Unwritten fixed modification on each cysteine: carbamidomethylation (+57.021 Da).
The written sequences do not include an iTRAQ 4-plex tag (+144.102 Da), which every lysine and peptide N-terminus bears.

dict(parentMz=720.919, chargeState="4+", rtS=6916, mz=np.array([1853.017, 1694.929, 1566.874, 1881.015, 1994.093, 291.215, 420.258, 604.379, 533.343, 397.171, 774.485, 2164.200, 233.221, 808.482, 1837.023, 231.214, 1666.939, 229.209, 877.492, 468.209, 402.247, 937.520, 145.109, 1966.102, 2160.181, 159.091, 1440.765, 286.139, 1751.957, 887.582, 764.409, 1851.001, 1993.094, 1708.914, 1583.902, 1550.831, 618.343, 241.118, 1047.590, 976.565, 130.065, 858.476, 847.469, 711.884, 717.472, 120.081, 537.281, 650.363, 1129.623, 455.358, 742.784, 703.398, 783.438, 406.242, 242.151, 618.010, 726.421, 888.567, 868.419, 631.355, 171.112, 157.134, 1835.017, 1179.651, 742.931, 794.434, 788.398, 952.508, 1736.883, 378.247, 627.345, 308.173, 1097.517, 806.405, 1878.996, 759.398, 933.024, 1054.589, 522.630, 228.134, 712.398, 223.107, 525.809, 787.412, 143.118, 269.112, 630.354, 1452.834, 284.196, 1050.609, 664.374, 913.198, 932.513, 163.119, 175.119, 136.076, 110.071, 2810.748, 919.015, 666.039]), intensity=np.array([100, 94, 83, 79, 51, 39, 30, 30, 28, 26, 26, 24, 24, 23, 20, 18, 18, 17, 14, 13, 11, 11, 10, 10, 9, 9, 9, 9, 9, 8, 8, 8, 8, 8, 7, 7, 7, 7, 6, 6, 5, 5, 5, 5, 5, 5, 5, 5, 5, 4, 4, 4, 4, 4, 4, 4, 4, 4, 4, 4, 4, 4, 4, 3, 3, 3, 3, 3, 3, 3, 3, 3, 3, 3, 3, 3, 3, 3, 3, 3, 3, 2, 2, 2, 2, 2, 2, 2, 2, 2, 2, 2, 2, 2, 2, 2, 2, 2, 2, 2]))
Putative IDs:
1. YLKDELEKDQWLLGLALEK	high
PTMs: only the fixed ones
Theoretical neutral mass: 2879.6496 Da
Share of listed intensity explained: 64%
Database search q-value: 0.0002
Observed mass: 2879.647 Da
Interpreted peaks: 291.215 = y1, 420.258 = y2, 533.343 = y3, 604.379 = y4, 774.485 = y6, 308.173 = b1, 808.482 = b4, 937.520 = b5, 1050.609 = b6, 525.809 = b6++, 1179.651 = b7, 726.421 = b8++, 1566.874 = b9, 1694.929 = b10, 1881.015 = b11, 1994.093 = b12, 2164.200 = b14, 402.247 = y2-H2O, 1666.939 = a10, 1853.017 = a11, 1966.102 = a12, 143.118 = internal-LG-CO, 171.112 = internal-LG, 242.151 = internal-GLA, 284.196 = internal-LLG, 630.354 = internal-LKDE, 136.076 = imm(Y), 159.091 = imm(W), 145.109 = whole tag

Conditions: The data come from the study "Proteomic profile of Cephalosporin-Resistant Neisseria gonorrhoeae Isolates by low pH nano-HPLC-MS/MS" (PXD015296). The biological source of the sample is Neisseria gonorrhoeae. Conditions of this sample: material: cells; medium: GC agar; time: 20 h growth; extract: whole-cell lysate, tryptic peptides; itraq channels: reference strain ATCC 49226 (114) and three cephalosporin-resistant clinical isolates (115, 116, 117). Enzymatic digestion was performed using trypsin. The mass spectrometer was Q Exactive.